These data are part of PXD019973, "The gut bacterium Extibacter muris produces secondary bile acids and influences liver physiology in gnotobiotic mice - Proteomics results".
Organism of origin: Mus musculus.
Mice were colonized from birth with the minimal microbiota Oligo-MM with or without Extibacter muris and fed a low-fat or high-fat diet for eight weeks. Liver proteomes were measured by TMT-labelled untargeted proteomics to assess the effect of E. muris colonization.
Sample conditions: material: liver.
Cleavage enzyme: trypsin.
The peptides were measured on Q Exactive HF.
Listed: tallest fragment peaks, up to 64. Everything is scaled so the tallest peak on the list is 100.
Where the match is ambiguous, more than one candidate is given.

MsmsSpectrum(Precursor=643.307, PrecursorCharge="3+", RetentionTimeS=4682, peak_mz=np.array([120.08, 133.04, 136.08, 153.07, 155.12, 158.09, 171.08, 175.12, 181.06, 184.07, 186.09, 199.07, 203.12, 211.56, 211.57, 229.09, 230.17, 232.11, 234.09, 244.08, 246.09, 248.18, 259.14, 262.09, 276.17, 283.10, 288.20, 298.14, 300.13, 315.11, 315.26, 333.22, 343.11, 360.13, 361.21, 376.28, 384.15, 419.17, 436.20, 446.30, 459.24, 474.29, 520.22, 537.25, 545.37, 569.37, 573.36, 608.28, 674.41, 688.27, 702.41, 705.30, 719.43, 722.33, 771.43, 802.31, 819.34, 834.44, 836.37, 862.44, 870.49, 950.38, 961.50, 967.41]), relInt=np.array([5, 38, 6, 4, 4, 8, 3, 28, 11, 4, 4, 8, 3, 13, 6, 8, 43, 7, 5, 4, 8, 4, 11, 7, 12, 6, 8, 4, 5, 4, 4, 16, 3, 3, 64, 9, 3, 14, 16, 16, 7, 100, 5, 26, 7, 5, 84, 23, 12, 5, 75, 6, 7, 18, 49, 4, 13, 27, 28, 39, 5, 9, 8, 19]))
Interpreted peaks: y1 175.12; y2 276.17; y3 436.20; y4 537.25; y5 608.28; y6 722.33; y7 836.37; y8 967.41; b1 361.21; b2 474.29; b3 573.36; b4 702.41; b5 862.44; b6 961.50; y1-NH3 158.09; y2-NH3 259.14; y3-NH3 419.17; y4-NH3 520.22; y6-NH3 705.30; y7-NH3 819.34; y8-NH3 950.38; a1 333.22; a2 446.30; a3 545.37; a4 674.41; a5 834.44; int. NA 186.09; int. NN 229.09; int. TC(cam)-CO 234.09; int. TC(cam)-H2O 244.08; int. MN 246.09; int. TC(cam) 262.09; int. NNA 300.13; int. MNN 360.13; C(cam) immonium 133.04; intact tag 230.17
Best hit: (tmt)-MIVEC(cam)VMNNATC(cam)TR 0.99
PTMs: a TMT 6/10/11-plex tag on the N-terminus, carbamidomethylation on C5 and carbamidomethylation on C12
Backbone bonds with an ion: 13 of 13
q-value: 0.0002
Protein match: Fatty acid-binding protein 5 (Fabp5, Q05816)
Protein positions: 116-129
Protein's organism: Mus musculus
Residues whose order the peaks leave open: none